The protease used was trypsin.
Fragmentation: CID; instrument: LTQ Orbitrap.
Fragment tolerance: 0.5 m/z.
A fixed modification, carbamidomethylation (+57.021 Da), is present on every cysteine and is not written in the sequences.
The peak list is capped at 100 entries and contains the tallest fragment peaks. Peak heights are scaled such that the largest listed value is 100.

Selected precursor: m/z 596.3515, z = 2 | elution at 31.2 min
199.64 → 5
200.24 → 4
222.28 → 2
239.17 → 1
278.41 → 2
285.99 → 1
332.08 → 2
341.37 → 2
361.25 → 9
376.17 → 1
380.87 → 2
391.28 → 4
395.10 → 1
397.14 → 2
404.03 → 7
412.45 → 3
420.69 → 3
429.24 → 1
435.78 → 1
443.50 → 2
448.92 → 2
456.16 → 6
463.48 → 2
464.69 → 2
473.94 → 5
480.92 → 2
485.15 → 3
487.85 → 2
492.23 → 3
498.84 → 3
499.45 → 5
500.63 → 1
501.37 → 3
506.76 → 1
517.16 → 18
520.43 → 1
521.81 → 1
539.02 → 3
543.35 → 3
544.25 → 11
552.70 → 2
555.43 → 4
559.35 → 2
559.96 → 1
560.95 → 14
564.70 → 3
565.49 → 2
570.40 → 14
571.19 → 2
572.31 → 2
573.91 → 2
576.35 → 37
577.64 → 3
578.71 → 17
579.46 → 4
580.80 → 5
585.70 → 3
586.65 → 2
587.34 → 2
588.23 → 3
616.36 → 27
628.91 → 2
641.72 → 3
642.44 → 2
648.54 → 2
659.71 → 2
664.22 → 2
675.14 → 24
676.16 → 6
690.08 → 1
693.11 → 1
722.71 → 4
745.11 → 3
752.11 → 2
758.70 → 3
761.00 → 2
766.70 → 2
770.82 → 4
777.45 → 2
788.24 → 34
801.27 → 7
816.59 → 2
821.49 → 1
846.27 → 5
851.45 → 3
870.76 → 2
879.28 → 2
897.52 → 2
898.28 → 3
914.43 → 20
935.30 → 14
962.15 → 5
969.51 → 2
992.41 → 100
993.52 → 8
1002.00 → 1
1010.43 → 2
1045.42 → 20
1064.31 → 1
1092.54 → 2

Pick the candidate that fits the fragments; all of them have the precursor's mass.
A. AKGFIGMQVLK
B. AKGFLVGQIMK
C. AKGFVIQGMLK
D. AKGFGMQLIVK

The answer is B, AKGFLVGQIMK.

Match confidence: secure, 99%
Labelled peaks: 404.03 b(4) | 517.16 b(5) | 560.95 y(10)^2 | 576.35 y(5) | 616.36 b(6) | 675.14 y(6) | 676.16 y(6) iso1 | 788.24 y(7) | 801.27 b(8) | 914.43 b(9) | 935.30 y(8) | 992.41 y(9) | 993.52 y(9) iso1 | 1045.42 b(10)